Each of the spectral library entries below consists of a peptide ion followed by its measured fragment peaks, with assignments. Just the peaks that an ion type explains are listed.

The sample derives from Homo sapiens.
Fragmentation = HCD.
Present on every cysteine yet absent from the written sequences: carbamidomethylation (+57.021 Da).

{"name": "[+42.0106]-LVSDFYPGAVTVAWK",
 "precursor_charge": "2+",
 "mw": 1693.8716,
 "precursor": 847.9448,
 "mz_array": [120.081,129.103,136.076,147.113,159.092,226.119,227.176,255.170,324.191,325.187,333.193,342.203,350.136,404.231,426.236,439.219,457.231,503.299,525.305,604.346,928.527,1091.596],
 "intensity_array": [369,148,155,118,55,171,237,999,318,274,87,128,93,192,58,460,255,101,97,110,890,187],
 "assignment": ["immonium F","y1-H2O","immonium Y","y1","immonium W","int PGA","a2","b2","b3-H2O","int PGAV","y2","b3","int SDF","y3","int PGAVT","b4-H2O","b4","y4","int PGAVTV","y5","y9","y10"]}
Certainty: 0.99

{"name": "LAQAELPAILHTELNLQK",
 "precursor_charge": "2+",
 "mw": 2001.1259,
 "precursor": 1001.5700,
 "mz_array": [101.072,185.129,200.104,258.145,275.171,313.188,314.173,329.146,384.224,400.184,485.275,495.256,496.244,502.299,513.266,598.354,615.378,626.347,688.896,744.421,845.474,982.537,1095.622,1208.705,1358.776,1359.771,1376.791,1489.863,1618.902,1689.961],
 "intensity_array": [125,37,96,38,37,230,101,73,104,35,42,37,32,32,245,32,34,124,125,77,146,152,117,34,65,79,999,112,85,58],
 "assignment": ["immonium Q","b2","int AQ","y2-NH3","y2","b3","int AEL","int QAE","b4","int AQAE","y4-NH3","b5-H2O","b5-NH3","y4","b5","y5-NH3","y5","b6","y12++","y6","y7","y8","y9","y10","y12-H2O","y12-NH3","y12","y13","y14","y15"]}
Certainty: 0.99

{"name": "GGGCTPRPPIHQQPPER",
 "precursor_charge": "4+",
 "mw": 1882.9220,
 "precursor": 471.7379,
 "mz_array": [133.043,175.119,218.060,249.638,254.161,368.691,401.212,446.227,481.241,484.601,498.268,518.284,571.628,590.634,590.969,599.819,609.299,626.326,726.397,737.359,754.385,776.924],
 "intensity_array": [104,514,97,127,129,89,165,127,150,222,999,247,193,136,188,196,88,320,299,107,308,150],
 "assignment": ["immonium C(cam)","y1","int GC","y4++","int PR","y6-H2O++","y3","y7++","y4-NH3","y12+++","y4","y13+++","y14+++","y15+++","y15+++ iso1","y10++","y5-NH3","y5","y12++","y6-NH3","y6","y13++"]}
Certainty: 0.98

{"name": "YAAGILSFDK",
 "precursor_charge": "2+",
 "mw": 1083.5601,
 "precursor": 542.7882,
 "mz_array": [120.081,129.103,130.087,136.076,143.118,147.113,171.114,201.124,207.113,235.108,242.149,262.140,306.146,350.137,363.167,409.210,496.239,609.324,722.404,779.432,850.469,921.506],
 "intensity_array": [121,121,59,999,23,139,18,301,616,336,96,79,18,18,18,98,154,158,28,164,408,147],
 "assignment": ["immonium F","y1-H2O","y1-NH3","immonium Y","int GI-CO","y1","int GI","int LS","a2","b2","int AGI","y2","b3","int SFD","b4","y3","y4","y5","y6","y7","y8","y9"]}
Certainty: 0.99